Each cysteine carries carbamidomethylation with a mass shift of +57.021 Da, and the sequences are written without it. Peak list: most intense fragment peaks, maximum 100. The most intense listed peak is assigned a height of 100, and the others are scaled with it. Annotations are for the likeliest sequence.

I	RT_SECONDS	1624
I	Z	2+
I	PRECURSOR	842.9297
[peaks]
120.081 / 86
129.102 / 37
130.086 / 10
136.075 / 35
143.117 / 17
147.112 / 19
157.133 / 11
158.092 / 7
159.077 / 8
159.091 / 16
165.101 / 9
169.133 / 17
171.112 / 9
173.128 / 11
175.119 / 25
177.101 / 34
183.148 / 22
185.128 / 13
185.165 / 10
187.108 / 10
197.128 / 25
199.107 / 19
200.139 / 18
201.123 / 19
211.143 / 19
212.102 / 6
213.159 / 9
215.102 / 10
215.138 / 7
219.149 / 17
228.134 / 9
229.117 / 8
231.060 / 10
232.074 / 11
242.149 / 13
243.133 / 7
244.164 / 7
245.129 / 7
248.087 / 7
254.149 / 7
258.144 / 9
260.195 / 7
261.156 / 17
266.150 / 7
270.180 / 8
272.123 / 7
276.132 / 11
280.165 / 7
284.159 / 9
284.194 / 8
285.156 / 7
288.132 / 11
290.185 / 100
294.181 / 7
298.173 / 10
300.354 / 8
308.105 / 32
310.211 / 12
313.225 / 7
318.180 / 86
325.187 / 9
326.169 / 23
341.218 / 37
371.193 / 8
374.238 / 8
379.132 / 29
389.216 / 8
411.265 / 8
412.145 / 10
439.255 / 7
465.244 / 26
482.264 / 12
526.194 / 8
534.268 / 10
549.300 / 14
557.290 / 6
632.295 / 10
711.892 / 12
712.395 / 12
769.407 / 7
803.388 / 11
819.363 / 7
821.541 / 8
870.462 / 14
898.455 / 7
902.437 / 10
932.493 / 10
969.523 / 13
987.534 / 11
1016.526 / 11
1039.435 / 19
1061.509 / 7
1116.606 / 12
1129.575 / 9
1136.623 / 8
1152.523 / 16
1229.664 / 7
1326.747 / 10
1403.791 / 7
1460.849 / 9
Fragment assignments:
  147.112 y(1)
  294.181 y(2)
  482.264 y(4)
  870.462 y(7)
  969.523 y(8)
  1116.606 y(9)
  1326.747 y(11)
  231.060 b(2)
  129.102 y(1)-H2O
  130.086 y(1)-NH3
  120.081 immonium F
ID: DDQPLFVFQITSFK
Certainty: 90%
Monoisotopic mass: 1683.8508 Da; Error: -3.5 ppm; Matched intensity: 16%; Cleavages seen: 8 of 13; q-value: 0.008; Observed mass: 1683.845 Da

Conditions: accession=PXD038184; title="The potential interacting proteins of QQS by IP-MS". Material from Arabidopsis thaliana was analysed. Recorded for this sample: material: anthers; time: flower stage 12-15; extract: immunoprecipitate. The protein sample was treated with trypsin for digestion. Recorded with HCD fragmentation (instrument: LTQ).